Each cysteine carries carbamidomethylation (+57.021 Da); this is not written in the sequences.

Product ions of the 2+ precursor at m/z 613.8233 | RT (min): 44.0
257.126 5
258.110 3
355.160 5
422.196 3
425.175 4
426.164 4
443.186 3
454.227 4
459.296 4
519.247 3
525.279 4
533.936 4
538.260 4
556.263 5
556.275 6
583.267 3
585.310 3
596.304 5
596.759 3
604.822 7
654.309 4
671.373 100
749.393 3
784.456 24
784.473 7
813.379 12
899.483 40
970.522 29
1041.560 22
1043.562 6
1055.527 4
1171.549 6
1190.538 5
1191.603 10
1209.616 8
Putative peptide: GQAADLPDAAVAK, 99%
Modified residues: none; Chemical formula: C52H87N15O19; Calculated monoisotopic mass: 1225.6303 Da; Precursor mass error: +1.5 ppm; Source protein: Uncharacterized protein (A0A6M4B9K2); Location: 180-192; Precursor neutral mass: 1225.632 Da; Stretches of unproven order: P7-D8, A9-K13
Peak annotations:
257.126 5 b3
258.110 3 int. AAD
355.160 5 int. PDAA
422.196 3 ?
425.175 4 b5-H2O
426.164 4 b5-NH3
443.186 3 b5
454.227 4 int. PDAAV
459.296 4 y5
519.247 3 ?
525.279 4 ?
533.936 4 ?
538.260 4 b6-H2O
556.263 5 ?
556.275 6 b6
583.267 3 ?
585.310 3 y12++
596.304 5 ?
596.759 3 ?
604.822 7 p-H2O++
654.309 4 ?
671.373 100 y7
749.393 3 ?
784.456 24 y8
784.473 7 ?
813.379 12 ?
899.483 40 y9
970.522 29 y10
1041.560 22 y11
1043.562 6 ?
1055.527 4 ?
1171.549 6 ?
1190.538 5 ?
1191.603 10 ?
1209.616 8 ?

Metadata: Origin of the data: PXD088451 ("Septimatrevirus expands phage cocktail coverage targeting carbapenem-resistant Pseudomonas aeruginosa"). The proteins were cleaved with trypsin. These spectra were measured on timsTOF HT.